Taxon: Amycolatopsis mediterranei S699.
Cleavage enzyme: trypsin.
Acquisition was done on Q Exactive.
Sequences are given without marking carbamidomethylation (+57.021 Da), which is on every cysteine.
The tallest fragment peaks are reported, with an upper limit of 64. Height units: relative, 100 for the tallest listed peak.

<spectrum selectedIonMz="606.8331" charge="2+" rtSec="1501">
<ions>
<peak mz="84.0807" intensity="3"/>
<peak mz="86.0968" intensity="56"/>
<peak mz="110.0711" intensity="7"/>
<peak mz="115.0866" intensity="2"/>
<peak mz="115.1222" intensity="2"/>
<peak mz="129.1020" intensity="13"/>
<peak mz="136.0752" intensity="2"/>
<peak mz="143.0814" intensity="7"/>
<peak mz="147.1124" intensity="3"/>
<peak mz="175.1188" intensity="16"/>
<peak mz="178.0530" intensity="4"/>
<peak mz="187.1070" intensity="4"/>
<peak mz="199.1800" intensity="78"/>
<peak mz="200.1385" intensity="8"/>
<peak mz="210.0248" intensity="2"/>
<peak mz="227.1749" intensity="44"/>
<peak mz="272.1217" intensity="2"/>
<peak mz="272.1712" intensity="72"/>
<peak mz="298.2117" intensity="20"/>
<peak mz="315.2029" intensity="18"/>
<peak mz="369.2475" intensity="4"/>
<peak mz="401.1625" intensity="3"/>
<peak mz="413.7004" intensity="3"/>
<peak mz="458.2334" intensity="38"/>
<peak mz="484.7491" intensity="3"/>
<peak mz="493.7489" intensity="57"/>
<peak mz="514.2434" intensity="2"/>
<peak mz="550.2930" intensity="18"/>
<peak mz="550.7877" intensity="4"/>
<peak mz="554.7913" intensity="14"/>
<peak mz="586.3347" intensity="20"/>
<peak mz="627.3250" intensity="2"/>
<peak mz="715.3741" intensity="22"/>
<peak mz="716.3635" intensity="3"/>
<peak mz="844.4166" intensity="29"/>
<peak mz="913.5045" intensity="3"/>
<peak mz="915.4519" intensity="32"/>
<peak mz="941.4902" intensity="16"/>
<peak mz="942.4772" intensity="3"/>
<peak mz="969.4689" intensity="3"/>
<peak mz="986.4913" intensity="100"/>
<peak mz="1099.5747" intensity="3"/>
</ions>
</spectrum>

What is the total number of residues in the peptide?
Length: 11 residues.

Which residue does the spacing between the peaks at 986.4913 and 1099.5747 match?
A gap of 113.0834 fits leucine or isoleucine (L/I), residue mass 113.0841.

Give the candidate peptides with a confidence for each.
LIAAEEKGEPR
Assignment confidence: 0.99

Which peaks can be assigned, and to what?
84.0807 imm(K-NH3), 86.0968 imm(L/I), 115.0866 AA-CO internal, 143.0814 AA internal, 175.1188 y1, 199.1800 a2, 227.1749 b2, 272.1217 AAE internal, 272.1712 y2, 298.2117 b3, 369.2475 b4, 413.7004 y7-H2O++, 458.2334 y4, 484.7491 y9-H2O++, 493.7489 y9++, 550.2930 y10++, 586.3347 y5, 715.3741 y6, 844.4166 y7, 913.5045 a9, 915.4519 y8, 941.4902 b9, 969.4689 y9-NH3, 986.4913 y9, 1099.5747 y10